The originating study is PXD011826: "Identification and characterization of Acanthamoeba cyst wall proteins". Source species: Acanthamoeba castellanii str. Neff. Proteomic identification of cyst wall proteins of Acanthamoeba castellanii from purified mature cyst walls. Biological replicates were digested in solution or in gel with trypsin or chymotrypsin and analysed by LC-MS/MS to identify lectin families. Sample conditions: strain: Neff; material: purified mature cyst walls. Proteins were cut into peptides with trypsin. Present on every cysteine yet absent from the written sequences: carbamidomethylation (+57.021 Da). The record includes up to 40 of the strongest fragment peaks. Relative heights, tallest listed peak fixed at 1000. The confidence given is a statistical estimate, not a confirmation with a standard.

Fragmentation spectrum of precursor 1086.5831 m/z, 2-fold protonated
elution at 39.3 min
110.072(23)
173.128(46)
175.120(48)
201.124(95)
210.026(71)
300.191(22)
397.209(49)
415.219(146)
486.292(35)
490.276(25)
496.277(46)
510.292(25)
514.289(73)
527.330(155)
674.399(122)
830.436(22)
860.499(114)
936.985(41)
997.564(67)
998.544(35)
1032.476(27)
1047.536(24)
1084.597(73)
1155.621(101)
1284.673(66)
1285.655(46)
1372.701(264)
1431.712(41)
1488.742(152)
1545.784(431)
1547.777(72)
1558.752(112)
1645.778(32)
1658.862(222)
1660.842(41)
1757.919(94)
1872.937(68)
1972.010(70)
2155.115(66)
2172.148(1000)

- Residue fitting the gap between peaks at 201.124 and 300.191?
  The two peaks differ by 99.067; this matches valine (V), residue mass 99.068.

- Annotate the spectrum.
  - imm(H), 110.072
- a2, 173.128
- y1, 175.120
- b2, 201.124
- b3, 300.191
- b4-H2O, 397.209
- b4, 415.219
- a5, 486.292
- b5-H2O, 496.277
- b5, 514.289
- y5, 527.330
- y6, 674.399
- y8, 860.499
- y18++, 936.985
- y9, 997.564
- y10, 1084.597
- y11, 1155.621
- y12, 1284.673
- y13, 1431.712
- y14, 1488.742
- y15, 1545.784
- y16, 1658.862
- y17, 1757.919
- y18, 1872.937
- y19, 1972.010
- parent, 2172.148

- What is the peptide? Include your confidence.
  - SLVDVLGGFEASHSVFPLAAR, probable, 90%

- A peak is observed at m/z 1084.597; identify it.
  The signal at m/z 1084.597 corresponds to y10, namely the last 10 residues (SHSVFPLAAR), charge 1+.

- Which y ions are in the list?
  y1, y5, y6, y8, y9, y10, y11, y12, y13, y14, y15, y16, y17, y18 and y19.

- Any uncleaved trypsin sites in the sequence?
  The peptide contains none.

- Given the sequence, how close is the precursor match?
  Calculation gives m/z 1086.5760, hence an error of +6.5 ppm.